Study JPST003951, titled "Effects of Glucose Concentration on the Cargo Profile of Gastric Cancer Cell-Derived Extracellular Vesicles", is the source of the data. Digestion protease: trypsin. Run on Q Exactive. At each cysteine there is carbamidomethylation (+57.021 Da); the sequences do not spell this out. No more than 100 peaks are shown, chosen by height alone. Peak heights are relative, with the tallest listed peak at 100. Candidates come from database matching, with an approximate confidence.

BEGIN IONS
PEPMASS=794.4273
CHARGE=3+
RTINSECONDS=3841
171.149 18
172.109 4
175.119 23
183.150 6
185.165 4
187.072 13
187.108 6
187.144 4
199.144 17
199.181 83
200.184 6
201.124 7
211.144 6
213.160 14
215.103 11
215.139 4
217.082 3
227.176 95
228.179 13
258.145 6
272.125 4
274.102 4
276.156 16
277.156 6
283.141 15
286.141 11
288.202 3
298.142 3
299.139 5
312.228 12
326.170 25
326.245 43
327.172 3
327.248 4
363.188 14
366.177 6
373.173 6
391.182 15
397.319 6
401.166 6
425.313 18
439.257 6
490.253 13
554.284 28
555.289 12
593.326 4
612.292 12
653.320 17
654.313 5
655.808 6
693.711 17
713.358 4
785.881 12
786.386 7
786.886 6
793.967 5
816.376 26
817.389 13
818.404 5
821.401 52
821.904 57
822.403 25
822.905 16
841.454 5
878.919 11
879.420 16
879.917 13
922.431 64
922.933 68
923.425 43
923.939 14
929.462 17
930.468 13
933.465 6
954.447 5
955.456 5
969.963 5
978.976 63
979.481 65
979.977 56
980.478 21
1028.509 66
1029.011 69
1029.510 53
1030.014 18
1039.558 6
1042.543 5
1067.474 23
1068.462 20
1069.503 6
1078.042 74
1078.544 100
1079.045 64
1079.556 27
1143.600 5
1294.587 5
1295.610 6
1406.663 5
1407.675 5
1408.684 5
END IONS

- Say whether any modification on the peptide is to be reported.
  No modification to report.

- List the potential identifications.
  LIVVLSDAFLSRPWCSQSFR [99%]

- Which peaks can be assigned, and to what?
  171.149 -> int(VV-CO); 175.119 -> y1; 185.165 -> int(IV-CO); 187.072 -> int(DA); 199.144 -> int(VV); 199.181 -> a2; 200.184 -> a2+i; 201.124 -> int(LS); 213.160 -> int(IV); 227.176 -> b2; 228.179 -> b2+i; 274.102 -> int(SDA); 312.228 -> int(IVV); 326.245 -> b3; 327.248 -> b3+i; 397.319 -> a4; 425.313 -> b4; 612.292 -> y9²⁺; 655.808 -> y10²⁺; 785.881 -> y12²⁺; 786.386 -> y12²⁺+i; 786.886 -> y12²⁺+2i; 821.401 -> y13²⁺; 821.904 -> y13²⁺+i; 822.403 -> y13²⁺+2i; 822.905 -> y13²⁺+3i; 878.919 -> y14²⁺; 879.420 -> y14²⁺+i; 879.917 -> y14²⁺+2i; 922.431 -> y15²⁺; 922.933 -> y15²⁺+i; 969.963 -> y16-H2O²⁺; 978.976 -> y16²⁺; 979.481 -> y16²⁺+i; 979.977 -> y16²⁺+2i; 980.478 -> y16²⁺+3i; 1028.509 -> y17²⁺; 1029.011 -> y17²⁺+i; 1029.510 -> y17²⁺+2i; 1030.014 -> y17²⁺+3i; 1067.474 -> y8; 1078.042 -> y18²⁺; 1078.544 -> y18²⁺+i; 1079.045 -> y18²⁺+2i; 1079.556 -> y18²⁺+3i; 1406.663 -> y11-NH3; 1407.675 -> y11-NH3+i; 1408.684 -> y11-NH3+2i